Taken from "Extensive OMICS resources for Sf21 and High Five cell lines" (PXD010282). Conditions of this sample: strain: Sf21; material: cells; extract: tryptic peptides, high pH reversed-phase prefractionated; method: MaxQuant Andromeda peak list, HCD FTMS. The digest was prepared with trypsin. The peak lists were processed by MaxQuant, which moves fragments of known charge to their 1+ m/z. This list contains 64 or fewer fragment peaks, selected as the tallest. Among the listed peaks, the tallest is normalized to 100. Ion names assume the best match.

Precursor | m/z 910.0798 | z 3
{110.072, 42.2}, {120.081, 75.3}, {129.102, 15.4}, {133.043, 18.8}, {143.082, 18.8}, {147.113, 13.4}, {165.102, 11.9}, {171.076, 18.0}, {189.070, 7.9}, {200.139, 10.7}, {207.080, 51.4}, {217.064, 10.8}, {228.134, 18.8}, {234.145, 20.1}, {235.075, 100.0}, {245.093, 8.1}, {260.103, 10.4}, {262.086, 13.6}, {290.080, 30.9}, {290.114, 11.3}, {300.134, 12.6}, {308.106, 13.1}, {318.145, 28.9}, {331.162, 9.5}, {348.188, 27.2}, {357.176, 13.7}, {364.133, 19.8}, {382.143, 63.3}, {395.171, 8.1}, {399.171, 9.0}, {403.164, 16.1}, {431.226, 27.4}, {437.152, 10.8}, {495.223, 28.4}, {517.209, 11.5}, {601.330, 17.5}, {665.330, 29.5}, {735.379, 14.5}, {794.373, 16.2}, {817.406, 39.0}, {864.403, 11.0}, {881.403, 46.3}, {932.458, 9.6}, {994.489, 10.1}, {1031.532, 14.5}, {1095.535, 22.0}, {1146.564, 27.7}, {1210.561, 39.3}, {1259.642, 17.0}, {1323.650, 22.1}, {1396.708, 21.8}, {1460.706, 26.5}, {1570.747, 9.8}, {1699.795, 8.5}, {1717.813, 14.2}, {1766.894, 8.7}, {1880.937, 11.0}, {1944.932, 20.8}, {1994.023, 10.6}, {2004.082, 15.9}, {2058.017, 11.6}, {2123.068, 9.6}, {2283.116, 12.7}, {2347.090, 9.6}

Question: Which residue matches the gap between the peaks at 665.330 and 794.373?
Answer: Observed difference: 129.043. Matching residue: glutamate (E). Residue mass: 129.043.

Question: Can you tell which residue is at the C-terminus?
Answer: Lysine (K).

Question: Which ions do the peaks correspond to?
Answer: 147.11 (y(1) +K), 234.15 (y(2) +S), 348.19 (y(3) +N), 495.22 (y(4) +M[Oxidation]), 665.33 (y(6) +GI), 794.37 (y(7) +E), 881.40 (y(8) +S), 994.49 (y(9) +I), 1095.54 (y(10) +T), 1210.56 (y(11) +D), 1323.65 (y(12) +I), 1460.71 (y(13) +H), 1717.81 (y(15) +EQ), 1944.93 (y(17) +NI), 2058.02 (y(18) +L), 2347.09 (y(20) +C[Carbamidomethyl]E), 235.08 (b(2) +M[Oxidation]S), 382.14 (b(3) +F), 129.10 (y(1)-H2O), 331.16 (y(3)-NH3), 431.23 (y(4)-CH4SO), 601.33 (y(6)-CH4SO), 817.41 (y(8)-CH4SO), 1031.53 (y(10)-CH4SO), 1146.56 (y(11)-CH4SO), 1259.64 (y(12)-CH4SO), 1396.71 (y(13)-CH4SO), 1570.75 (y(14)-H2O), 1699.80 (y(15)-H2O), 1766.89 (y(16)-CH4SO), 1880.94 (y(17)-CH4SO), 1994.02 (y(18)-CH4SO), 2123.07 (y(19)-CH4SO), 171.08 (b(2)-CH4SO), 217.06 (b(2)-H2O), 318.15 (b(3)-CH4SO), 364.13 (b(3)-H2O), 207.08 (a(2)), 200.14 (internal LN-CO), 228.13 (internal LN), 262.09 (internal M[Oxidation]N), 290.08 (internal C[Carbamidomethyl]E), 308.11 (internal FC[Carbamidomethyl]), 357.18 (internal ELN), 395.17 (internal EQH), 403.16 (internal C[Carbamidomethyl]EL), 437.15 (internal FC[Carbamidomethyl]E), 517.21 (internal C[Carbamidomethyl]ELN), 110.07 (Imm-H), 120.08 (Imm-F), 133.04 (Imm-C(cam))

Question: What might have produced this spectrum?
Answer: M[Oxidation]SFC[Carbamidomethyl]ELNIEQHIDTISEGIM[Oxidation]NSK (0.99)

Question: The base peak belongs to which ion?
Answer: The m/z 235.075 peak is b(2), meaning the first 2 residues (MS), charge 1+.

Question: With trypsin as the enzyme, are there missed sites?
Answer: None present.

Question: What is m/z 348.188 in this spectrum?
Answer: The ion at m/z 348.188 is y(3), corresponding to the last 3 residues (NSK), charge 1+.